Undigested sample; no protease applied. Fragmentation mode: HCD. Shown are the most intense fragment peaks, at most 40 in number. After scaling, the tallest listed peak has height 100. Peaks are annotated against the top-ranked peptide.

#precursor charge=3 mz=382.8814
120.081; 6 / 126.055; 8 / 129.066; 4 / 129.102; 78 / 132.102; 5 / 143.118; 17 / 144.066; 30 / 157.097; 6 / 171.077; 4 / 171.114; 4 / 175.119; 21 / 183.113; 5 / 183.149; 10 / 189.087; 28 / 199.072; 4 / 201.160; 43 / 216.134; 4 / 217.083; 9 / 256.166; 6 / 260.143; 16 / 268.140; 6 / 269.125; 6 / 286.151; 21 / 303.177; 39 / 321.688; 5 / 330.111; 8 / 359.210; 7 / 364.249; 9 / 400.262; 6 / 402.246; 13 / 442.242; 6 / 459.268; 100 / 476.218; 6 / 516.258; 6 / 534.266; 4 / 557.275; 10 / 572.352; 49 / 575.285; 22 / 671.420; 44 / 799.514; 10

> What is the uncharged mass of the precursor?
The expression (m/z − 1.00728) × 3 evaluates to 1145.622 Da.

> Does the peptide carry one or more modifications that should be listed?
None to report.

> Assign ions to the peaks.
175.12 is y1; 303.18 is y2; 402.25 is y3; 459.27 is y4; 572.35 is y5; 671.42 is y6; 799.51 is y7; 400.26 is y7++; 217.08 is b2; 476.22 is b4; 575.29 is b5; 286.15 is y2-NH3; 442.24 is y4-NH3; 199.07 is b2-H2O; 330.11 is b3-H2O; 557.28 is b5-H2O; 189.09 is a2; 129.10 is internal GV-CO; 143.12 is internal LG-CO; 157.10 is internal GV; 171.11 is internal LG; 260.14 is internal MK; 359.21 is internal MKV

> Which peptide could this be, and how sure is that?
DTMKVLGVQR
P(correct): 0.99

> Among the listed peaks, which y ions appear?
y1, y2, y3, y4, y5, y6 and y7.

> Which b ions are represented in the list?
b2, b4 and b5.

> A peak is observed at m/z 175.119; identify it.
The m/z 175.119 peak is y1, meaning the last residue (R), charge 1+.